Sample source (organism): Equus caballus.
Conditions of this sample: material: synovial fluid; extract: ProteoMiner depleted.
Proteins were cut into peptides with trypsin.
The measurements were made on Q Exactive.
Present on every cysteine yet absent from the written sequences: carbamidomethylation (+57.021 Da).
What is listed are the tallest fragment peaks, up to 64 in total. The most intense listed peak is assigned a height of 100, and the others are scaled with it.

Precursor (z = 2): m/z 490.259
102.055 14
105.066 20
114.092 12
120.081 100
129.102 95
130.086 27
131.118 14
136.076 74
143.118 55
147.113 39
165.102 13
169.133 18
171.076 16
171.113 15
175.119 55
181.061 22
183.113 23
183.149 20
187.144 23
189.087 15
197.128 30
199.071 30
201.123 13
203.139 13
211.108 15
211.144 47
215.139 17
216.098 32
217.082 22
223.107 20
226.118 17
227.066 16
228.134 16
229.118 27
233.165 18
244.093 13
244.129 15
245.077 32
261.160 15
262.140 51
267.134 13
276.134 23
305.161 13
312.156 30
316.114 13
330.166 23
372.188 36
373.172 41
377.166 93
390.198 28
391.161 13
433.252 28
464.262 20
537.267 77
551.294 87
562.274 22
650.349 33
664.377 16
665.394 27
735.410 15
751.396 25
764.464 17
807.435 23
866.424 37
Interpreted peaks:
y1 +K: 147.113
y2 +D: 262.140
y3 +Q: 390.198
y4 +F: 537.267
y5 +L: 650.349
y6 +T: 751.396
y7 +N(+0.98): 866.424
b2 +LN(+0.98): 229.118
b3 +T: 330.166
y1-18: 129.102
y1-17: 130.086
y2-18: 244.129
y3-18: 372.188
y3-17: 373.172
b2-18: 211.108
b3-18: 312.156
a2: 201.123
internal FQD: 391.161
F immonium: 120.081
Peptide matches: {"LN(+0.98)TLFQDK": "99%"}
Modifications: deamidation on N2
Molecular formula: C44H70N10O15
Calculated monoisotopic mass: 978.5022 Da
Protein's organism: Equus caballus